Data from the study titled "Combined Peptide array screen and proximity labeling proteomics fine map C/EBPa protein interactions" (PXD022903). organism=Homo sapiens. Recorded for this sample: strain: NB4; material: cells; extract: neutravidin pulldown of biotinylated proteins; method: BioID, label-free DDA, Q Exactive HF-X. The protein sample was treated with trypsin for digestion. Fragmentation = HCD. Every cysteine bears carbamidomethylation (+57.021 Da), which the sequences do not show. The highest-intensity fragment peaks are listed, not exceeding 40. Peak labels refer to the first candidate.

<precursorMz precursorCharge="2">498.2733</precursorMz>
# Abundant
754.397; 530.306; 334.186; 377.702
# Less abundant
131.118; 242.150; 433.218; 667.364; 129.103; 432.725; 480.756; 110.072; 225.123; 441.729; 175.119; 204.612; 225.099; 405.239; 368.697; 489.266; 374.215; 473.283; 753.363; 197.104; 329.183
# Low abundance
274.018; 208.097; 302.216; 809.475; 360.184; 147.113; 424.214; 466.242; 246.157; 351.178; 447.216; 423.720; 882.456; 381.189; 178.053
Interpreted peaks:
110.07: imm(H)
175.12: y1+
197.10: int SH-CO
225.10: int SH
225.12: b2-NH3+
242.15: b2+
246.16: y2+
329.18: b3+
334.19: y6++
368.70: y7-H2O++
374.22: y3+
377.70: y7++
381.19: int SHGV
432.73: y8-H2O++
433.22: y8-NH3++
441.73: y8++
466.24: b4+
473.28: y4+
489.27: parent-H2O++
530.31: y5+
667.36: y6+
754.40: y7+
882.46: y8+
Peptide: LQSHGVQAR
Estimated probability: 99%
Alternatives: none found
Mods: none
Formula: C41H70N16O13
Bonds covered: 8 of 8
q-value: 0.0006
Protein match: RNA-binding protein 10 (RBM10, P98175)
Location: 149-157
Protein's organism: Homo sapiens
Measured neutral mass: 994.532 Da
Cleavage: one end was not made by the enzyme